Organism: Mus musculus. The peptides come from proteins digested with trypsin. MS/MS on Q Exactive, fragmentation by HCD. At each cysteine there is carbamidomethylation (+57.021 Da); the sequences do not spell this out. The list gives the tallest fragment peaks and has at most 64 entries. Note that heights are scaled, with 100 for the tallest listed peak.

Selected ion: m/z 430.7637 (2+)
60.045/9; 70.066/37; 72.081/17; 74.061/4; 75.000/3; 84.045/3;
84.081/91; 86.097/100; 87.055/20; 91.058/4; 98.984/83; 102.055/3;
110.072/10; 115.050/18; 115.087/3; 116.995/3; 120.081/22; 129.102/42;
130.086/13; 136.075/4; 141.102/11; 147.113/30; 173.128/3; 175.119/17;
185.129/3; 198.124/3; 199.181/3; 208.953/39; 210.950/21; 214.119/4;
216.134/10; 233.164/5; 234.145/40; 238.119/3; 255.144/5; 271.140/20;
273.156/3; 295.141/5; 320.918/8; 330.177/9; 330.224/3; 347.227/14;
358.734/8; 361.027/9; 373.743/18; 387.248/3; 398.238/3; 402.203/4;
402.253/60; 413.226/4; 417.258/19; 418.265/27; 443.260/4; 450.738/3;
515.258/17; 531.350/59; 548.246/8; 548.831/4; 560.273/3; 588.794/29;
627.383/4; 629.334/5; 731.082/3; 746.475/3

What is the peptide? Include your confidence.
1) SK[GG]LALSK, 0.99

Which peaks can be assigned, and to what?
60.045 a1 | 84.081 imm K-NH3 | 86.097 imm L/I | 129.102 y1-H2O | 130.086 y1-NH3 | 147.113 y1 | 216.134 y2-H2O | 234.145 y2 | 330.177 b2 | 347.227 y3 | 387.248 y6++ | 418.265 y4 | 443.260 b3 | 531.350 y5 | 627.383 b5

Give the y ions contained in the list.
y1, y2, y3, y4, y5 and y6.

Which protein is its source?
Vacuolar protein sorting-associated protein 16 homolog (Vps16, Q920Q4), residues 558 to 564.